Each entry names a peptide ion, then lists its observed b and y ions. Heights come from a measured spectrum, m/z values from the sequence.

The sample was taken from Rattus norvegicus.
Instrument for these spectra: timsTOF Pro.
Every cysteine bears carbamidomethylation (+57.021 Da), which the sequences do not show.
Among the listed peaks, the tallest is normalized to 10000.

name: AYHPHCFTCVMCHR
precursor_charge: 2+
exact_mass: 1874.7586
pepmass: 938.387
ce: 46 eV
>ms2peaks
372.167 <10000> [b3]
603.249 <3235> [y4]
606.278 <1094> [b5]
702.317 <2339> [y5]
862.348 <895> [y6]
963.396 <1692> [y7]
1273.524 <2289> [b10]
1407.554 <547> [y10]
1504.606 <1542> [y11]

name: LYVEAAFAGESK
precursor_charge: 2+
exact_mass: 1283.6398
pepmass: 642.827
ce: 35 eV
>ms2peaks
234.145 <4609> [y2]
277.155 <10000> [b2]
376.223 <4934> [b3]
420.209 <5000> [y4]
491.246 <9546> [y5]
505.266 <6362> [b4]
638.314 <4480> [y6]
647.340 <1624> [b6]
709.352 <2532> [y7]
780.389 <2793> [y8]
794.408 <2856> [b7]
909.431 <4026> [y9]
1008.500 <4026> [y10]
1171.563 <3118> [y11]

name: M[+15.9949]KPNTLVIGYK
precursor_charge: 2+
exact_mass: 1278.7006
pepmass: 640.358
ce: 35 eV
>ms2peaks
367.198 <3171> [y3]
579.350 <5000> [y5]
793.482 <5000> [y7]
800.433 <5610> [b7]
913.518 <6709> [b8]
970.539 <10000> [b9]
1004.578 <7197> [y9]

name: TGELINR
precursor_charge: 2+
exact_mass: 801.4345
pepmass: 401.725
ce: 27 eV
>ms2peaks
288.119 <5630> [b3]
289.162 <3103> [y2]
401.203 <6323> [b4]
402.246 <4941> [y3]
515.330 <5171> [y4]
644.373 <3391> [y5]
701.394 <10000> [y6]

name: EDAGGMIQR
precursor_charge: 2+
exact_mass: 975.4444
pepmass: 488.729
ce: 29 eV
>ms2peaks
245.077 <2148> [b2]
303.178 <3018> [y2]
316.114 <2686> [b3]
373.135 <3347> [b4]
416.262 <4009> [y3]
547.302 <10000> [y4]
604.324 <9131> [y5]
661.345 <5703> [y6]
732.382 <6611> [y7]
847.409 <3223> [y8]

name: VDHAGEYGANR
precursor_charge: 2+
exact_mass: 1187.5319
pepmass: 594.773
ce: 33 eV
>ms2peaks
352.162 <5439> [b3]
423.199 <7720> [b4]
580.284 <6929> [y5]
609.263 <6313> [b6]
709.326 <7192> [y6]
766.348 <3948> [y7]
837.385 <10000> [y8]

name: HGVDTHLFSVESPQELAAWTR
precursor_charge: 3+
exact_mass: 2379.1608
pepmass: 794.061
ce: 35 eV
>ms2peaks
324.148 <6548> [b6^2]
409.183 <1818> [b4]
454.225 <8999> [b8^2]
462.246 <2091> [y3]
497.741 <7544> [b9^2]
510.231 <6455> [b5]
533.283 <7002> [y4]
536.283 <8091> [y9^2]
547.275 <7998> [b10^2]
579.799 <7817> [y10^2]
604.320 <7544> [y5]
611.796 <8452> [b11^2]
644.320 <2091> [y11^2]
647.290 <5635> [b6]
655.312 <6548> [b12^2]
703.839 <10000> [b13^2]
717.404 <5093> [y6]
737.370 <9180> [y13^2]
760.374 <6089> [b7]
767.868 <6182> [b14^2]
846.447 <3091> [y7]
888.931 <7456> [b16^2]
924.450 <3909> [b17^2]
959.968 <4092> [b18^2]
974.505 <1818> [y8]
1071.558 <6729> [y9]
1103.532 <7456> [b20^2]
1122.058 <3635> [y20^2]
1158.590 <3635> [y10]
1222.585 <818> [b11]
1287.633 <4546> [y11]
1309.617 <4272> [b12]
1534.729 <3364> [b14]

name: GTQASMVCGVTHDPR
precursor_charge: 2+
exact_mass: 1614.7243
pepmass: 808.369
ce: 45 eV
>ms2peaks
272.172 <6934> [y2]
287.135 <10000> [b3]
358.172 <2627> [b4]
524.258 <7300> [y4]
576.245 <5034> [b6]
625.305 <949> [y5]
675.313 <5913> [b7]
724.374 <2920> [y6]
781.395 <3796> [y7]
941.426 <5107> [y8]
1040.494 <4453> [y9]
1092.481 <1752> [b11]
1171.535 <5181> [y10]
1258.567 <4307> [y11]
1329.604 <1898> [y12]
1344.567 <4817> [b13]